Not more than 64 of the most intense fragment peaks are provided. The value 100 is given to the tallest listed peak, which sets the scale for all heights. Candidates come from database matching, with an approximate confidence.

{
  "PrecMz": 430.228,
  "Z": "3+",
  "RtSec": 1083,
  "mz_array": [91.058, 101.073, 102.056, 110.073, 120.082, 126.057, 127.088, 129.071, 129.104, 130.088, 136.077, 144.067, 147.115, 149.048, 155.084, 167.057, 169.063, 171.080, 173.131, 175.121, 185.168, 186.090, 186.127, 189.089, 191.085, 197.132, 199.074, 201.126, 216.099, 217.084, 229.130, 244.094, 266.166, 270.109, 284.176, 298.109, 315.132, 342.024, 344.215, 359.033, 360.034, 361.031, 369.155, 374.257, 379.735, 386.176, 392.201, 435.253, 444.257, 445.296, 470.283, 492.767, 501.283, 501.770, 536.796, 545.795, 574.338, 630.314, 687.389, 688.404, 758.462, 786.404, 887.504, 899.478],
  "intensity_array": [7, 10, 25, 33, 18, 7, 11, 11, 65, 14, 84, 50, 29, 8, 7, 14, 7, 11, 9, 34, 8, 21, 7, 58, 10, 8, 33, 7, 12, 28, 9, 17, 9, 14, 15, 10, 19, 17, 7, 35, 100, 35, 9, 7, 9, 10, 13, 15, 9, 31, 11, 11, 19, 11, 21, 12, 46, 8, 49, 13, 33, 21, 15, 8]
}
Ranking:
- DTANEALEAAKR 99%
Elemental formula: C52H89N17O21
Monoisotopic mass: 1287.6419 Da
Intensity explained: 33%
Bond coverage: 9 of 11
Protein match: Succinate--CoA ligase [GDP-forming] subunit beta, mitochondrial (SUCLG2, Q96I99)
Location: 63-74
Specificity: one end was not made by the enzyme
Fragment ions: 189.089 a2; 574.338 y5; 175.121 y1; 199.074 b2-H2O; 758.462 y7; 445.296 y4; 217.084 b2; 102.056 imm E; 536.796 y10++; 315.132 internal-ANE; 501.283 y9++; 435.253 y8-H2O++; 887.504 y8; 270.109 b3-H2O; 492.767 y9-NH3++; 379.735 y7++; 444.257 y8++; 344.215 y6++; 374.257 y3

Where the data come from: The biological source of the sample is Homo sapiens. Conditions of this sample: strain: HK-2; material: cells; treatment: sodium oxalate. The peptides result from digestion with trypsin. Fragmentation: HCD; instrument: Q Exactive.